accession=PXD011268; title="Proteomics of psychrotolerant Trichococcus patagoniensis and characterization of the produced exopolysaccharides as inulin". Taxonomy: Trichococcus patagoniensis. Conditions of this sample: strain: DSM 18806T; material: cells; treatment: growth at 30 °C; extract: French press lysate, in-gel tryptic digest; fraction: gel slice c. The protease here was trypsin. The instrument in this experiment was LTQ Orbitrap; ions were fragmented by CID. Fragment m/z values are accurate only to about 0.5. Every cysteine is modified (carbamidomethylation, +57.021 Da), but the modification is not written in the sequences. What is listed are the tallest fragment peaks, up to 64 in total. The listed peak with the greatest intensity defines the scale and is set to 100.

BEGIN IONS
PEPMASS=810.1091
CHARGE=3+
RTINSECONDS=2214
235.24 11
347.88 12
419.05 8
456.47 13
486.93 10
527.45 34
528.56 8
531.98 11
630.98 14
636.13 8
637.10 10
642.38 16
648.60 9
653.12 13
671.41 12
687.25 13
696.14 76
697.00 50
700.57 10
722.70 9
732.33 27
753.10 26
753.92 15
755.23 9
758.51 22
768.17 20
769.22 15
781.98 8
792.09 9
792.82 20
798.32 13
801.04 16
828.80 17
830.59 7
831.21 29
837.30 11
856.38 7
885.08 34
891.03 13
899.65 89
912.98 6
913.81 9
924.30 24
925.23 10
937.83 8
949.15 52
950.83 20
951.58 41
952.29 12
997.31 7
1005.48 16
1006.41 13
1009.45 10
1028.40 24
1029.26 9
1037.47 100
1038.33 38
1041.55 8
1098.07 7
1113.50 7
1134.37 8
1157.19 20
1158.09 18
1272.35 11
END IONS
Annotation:
527.45  y5
642.38  y6 +D
755.23  y7 +I
856.38  y8 +T
1028.40  y10 +DG
696.14  y13++ +PHE
753.10  y14++ +I
831.21  y16++ +GV
899.65  y17++ +H
949.15  y18++ +V
1005.48  y19++ +L
1098.07  y21++ +LA
732.33  y21+++
347.88  b3 +AYL
419.05  b4 +A
768.17  b7 +LVH
924.30  b9 +GV
1037.47  b10 +I
1134.37  b11 +P
636.13  b12++ +H
758.51  b14++ +ED
837.30  b16++ +GT
951.58  b18++ +ID
885.08  b17-H2O++
1009.45  a10
528.56  y5 M+1
925.23  b9 M+1
1029.26  y10 M+1
1038.33  b10 M+1
Proposed peptide: AYLALVHGVIPHEDGTIDAPIAR - confident
Molecular formula: C110H174N30O32 | Mass error: +5.9 ppm | Backbone bonds with an ion: 16 of 22 | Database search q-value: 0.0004 | Source protein: Pseudouridine synthase (C8U37_10890, A0A2T5IL43) | Residues: 168-190 | Observed mass: 2427.305 Da